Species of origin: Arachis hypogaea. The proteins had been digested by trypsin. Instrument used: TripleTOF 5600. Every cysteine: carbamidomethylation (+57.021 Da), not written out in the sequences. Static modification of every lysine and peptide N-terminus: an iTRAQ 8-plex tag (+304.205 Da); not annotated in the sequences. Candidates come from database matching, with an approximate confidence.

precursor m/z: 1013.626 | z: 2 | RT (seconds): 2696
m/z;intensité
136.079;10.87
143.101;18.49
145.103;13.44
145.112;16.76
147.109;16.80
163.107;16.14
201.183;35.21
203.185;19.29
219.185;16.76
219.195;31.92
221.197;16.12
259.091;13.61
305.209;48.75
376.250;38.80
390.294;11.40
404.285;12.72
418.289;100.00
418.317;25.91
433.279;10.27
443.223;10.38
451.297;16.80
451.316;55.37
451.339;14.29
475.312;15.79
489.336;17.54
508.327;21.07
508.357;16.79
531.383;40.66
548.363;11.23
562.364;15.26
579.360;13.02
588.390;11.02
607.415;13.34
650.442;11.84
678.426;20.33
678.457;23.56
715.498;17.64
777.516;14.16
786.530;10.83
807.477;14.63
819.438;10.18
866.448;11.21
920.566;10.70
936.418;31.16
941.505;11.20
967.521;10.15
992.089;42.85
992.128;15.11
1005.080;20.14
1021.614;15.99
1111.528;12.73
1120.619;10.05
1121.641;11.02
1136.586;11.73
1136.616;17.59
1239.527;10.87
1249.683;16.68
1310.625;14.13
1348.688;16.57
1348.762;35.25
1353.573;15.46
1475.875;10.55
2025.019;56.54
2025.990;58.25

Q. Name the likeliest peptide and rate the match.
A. {"ILFLDDDIVVQK": "99%"}

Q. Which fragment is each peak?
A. b1 (418.29), y1 (451.32), b2 (531.38), b9 (1348.76), b3 (678.46), prec-NH3++ (1005.08), b7 (1136.62), b8 (1249.68), y4 (777.52), a3 (650.44)

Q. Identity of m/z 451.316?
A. The signal at m/z 451.316 is annotated y1: the last residue (K), charge 1+.

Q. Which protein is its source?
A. Hexosyltransferase (Ahy_B10g104939, A0A444X6T2), residues 620 to 631; number of other genes with the same peptide: 8.